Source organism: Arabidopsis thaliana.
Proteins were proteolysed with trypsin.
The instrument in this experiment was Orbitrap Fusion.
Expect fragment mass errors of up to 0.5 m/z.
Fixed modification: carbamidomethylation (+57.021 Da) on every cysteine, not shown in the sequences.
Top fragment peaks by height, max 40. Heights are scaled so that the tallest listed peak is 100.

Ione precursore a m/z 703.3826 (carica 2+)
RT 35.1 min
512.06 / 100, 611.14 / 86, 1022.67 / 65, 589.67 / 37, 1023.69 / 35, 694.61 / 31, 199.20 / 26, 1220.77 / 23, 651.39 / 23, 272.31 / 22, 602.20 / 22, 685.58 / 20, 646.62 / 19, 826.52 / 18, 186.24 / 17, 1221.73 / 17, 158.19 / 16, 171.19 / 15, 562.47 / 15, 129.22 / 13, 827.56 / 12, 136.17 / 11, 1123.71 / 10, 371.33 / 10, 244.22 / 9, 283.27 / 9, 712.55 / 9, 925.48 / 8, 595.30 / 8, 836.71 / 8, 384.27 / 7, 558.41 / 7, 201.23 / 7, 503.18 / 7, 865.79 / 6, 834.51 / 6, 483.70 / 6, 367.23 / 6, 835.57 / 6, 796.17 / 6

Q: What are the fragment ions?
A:
y10^2: 512.06
y12^2: 611.14
y10: 1022.67
y10+i: 1023.69
precursor-18^2: 694.61
y12: 1220.77
y2: 272.31
y13^2: 646.62
y8: 826.52
b2: 186.24
y12+i: 1221.73
a2 or y1-17: 158.19
b6-18 or y11^2: 562.47
y8+i: 827.56
y11: 1123.71
y3: 371.33
b3: 283.27
y7: 712.55
y9: 925.48
b4: 384.27
b4-17: 367.23

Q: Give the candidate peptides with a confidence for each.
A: NAPTPVNANGVVPR
Confidence: very strong, 99%
Alternatives: -

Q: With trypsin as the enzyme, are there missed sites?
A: Zero.

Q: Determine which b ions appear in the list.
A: b2, b3 and b4.